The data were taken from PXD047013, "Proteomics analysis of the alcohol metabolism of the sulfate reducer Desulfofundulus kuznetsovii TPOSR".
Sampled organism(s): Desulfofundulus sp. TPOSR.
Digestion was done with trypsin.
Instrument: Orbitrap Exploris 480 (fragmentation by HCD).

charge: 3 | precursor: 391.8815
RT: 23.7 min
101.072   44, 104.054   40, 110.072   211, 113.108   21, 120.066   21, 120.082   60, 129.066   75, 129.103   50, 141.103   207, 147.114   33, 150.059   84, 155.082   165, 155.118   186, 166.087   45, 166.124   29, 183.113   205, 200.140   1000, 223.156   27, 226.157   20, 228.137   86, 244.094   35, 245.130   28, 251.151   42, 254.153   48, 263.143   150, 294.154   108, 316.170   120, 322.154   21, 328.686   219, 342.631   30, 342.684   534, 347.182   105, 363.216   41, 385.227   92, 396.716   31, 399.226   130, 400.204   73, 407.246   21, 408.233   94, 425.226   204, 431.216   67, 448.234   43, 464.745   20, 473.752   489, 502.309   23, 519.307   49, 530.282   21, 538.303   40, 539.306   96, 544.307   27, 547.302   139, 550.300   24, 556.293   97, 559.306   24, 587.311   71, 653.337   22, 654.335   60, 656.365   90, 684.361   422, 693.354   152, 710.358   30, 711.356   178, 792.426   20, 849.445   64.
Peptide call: NIPGVHGVHIM (prob. 99%)
Modified residues: none
Chemical formula: C52H84N16O13S
Bond coverage: 8 of 10
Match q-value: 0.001
Observed mass: 1172.623 Da
Order not shown by the fragments: N1-I2, G7-V8
Assignments:
200.140 a2
473.752 y9(2+)
110.072 imm H
425.226 y8(2+)
155.082 internal-PG
693.354 y6
263.143 y2
547.302 internal-PGVHGV
316.170 y9(3+)
347.182 y6(2+)
556.293 y5
228.137 b2
150.059 y1
400.204 y3
431.216 internal-HGVH
849.445 y8
254.153 internal-PGV
448.234 internal-PGVHG
251.151 internal-HI
104.054 imm M
396.716 y7(2+)
223.156 internal-HI-CO
792.426 y7